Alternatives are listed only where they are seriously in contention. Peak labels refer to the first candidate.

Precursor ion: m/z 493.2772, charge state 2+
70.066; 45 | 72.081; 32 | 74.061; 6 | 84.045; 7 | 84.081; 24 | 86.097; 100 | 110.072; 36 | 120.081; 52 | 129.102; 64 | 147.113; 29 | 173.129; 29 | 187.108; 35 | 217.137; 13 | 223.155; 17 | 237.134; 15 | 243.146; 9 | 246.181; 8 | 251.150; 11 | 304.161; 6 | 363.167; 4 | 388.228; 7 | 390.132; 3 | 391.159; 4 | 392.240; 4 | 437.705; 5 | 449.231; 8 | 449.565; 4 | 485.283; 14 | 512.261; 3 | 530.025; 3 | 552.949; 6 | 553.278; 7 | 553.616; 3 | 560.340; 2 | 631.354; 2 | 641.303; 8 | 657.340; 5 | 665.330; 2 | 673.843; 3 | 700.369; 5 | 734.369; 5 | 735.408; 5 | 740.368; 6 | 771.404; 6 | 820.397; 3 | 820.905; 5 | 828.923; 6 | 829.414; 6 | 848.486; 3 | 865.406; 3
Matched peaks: 147.113 (y1 +K), 246.181 (y2 +V), 735.408 (y6), 848.486 (y7 +I), 251.150 (b2 +HI), 512.261 (b4 +NF), 641.303 (b5 +E), 740.368 (b6 +V), 129.102 (y1-H2O), 223.155 (a2), 391.159 (NFE internal), 72.081 (imm(V)), 84.045 (imm(E-H2O)), 84.081 (imm(K-NH3)), 86.097 (imm(L/I)), 110.072 (imm(H)), 120.081 (imm(F))
Rank 1: HINFEVVK [99%]
PTMs: none
Error: +0.6 ppm
Share of listed intensity explained: 59%
Protein match: Protein pelota homolog (Pelo, Q80X73)
Residues: 196-203
Observed mass: 984.540 Da
Residues whose order the peaks leave open: N3-F4

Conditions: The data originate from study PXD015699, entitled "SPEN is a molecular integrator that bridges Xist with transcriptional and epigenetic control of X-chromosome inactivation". The sample is from Mus musculus. Sample conditions: material: nuclear extract; extract: GFP-trap immunoprecipitate. Digested with trypsin. Spectra from Q Exactive HF-X, fragmentation method HCD.